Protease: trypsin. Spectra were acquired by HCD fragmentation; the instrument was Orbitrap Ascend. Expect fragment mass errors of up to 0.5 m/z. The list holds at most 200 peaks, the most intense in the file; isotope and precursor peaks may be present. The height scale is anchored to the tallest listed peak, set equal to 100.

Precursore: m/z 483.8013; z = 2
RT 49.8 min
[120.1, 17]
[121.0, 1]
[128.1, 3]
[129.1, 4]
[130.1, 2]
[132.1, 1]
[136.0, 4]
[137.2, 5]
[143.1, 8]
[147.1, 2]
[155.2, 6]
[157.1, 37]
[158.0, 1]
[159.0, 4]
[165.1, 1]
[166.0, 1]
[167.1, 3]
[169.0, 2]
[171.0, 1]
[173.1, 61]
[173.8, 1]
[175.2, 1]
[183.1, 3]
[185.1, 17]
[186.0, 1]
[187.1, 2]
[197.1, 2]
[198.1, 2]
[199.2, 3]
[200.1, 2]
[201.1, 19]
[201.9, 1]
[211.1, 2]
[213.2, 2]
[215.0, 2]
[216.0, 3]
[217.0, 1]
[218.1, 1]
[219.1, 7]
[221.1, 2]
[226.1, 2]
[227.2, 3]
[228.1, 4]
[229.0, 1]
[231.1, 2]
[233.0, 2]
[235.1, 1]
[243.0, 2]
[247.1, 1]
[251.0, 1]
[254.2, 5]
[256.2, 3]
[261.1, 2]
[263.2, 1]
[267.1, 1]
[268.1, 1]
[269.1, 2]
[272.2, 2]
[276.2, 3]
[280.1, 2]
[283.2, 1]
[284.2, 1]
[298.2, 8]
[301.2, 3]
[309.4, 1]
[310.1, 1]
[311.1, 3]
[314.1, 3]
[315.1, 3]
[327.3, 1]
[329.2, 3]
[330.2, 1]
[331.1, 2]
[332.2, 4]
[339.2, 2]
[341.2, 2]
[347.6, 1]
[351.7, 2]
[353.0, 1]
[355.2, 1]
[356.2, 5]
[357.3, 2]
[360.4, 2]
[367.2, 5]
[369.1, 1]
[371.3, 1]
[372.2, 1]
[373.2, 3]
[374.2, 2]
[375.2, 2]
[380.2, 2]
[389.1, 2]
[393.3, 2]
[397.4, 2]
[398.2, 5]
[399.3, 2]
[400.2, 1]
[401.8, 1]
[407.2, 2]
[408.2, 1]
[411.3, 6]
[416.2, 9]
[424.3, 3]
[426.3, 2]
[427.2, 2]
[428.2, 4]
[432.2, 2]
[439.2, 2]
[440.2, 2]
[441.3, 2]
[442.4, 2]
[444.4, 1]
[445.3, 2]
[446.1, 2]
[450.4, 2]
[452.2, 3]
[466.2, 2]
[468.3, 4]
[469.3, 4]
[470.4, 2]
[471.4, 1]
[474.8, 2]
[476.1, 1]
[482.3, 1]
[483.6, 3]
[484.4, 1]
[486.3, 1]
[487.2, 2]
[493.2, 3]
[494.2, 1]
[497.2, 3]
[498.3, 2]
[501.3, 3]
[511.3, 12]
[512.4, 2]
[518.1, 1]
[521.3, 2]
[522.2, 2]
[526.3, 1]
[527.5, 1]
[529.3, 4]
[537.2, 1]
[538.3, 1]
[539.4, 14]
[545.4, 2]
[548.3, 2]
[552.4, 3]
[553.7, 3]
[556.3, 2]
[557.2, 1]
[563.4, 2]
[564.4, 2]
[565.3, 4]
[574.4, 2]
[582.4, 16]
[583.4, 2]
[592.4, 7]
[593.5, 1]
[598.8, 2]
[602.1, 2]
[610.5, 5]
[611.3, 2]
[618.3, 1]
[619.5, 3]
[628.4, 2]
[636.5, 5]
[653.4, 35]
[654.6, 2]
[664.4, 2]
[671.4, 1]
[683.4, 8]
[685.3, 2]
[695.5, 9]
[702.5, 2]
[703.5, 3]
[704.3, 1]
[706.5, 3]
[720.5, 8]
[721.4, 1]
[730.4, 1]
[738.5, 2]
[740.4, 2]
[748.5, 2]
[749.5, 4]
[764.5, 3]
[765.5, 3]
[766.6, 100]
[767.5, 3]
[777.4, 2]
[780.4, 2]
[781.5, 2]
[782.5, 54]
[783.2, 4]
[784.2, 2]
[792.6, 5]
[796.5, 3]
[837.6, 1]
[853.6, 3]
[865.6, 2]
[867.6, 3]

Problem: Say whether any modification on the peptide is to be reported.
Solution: Yes. The peptide carries the following: a heavy SILAC label on R8.

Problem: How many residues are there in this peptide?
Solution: Its length is 8 residues.

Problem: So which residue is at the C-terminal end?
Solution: The residue is arginine (R).

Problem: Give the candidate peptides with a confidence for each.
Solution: TVLNQILR[Label:13C(6)15N(4)], 0.99

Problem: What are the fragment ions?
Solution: 167.1 [y1-H2O], 173.1 [a2], 183.1 [b2-H2O], 185.1 [y1], 201.1 [b2], 298.2 [y2], 393.3 [y3-H2O], 428.2 [b4], 539.4 [y4], 653.4 [y5], 654.6 [y5 13C], 749.5 [y6-NH3], 764.5 [b7-H2O], 766.6 [y6], 767.5 [y6 13C], 782.5 [b7], 865.6 [y7]

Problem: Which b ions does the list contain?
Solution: b2, b4 and b7.

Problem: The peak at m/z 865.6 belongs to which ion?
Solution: m/z 865.6 is due to y7, that is, the last 7 residues (VLNQILR), charge 1+.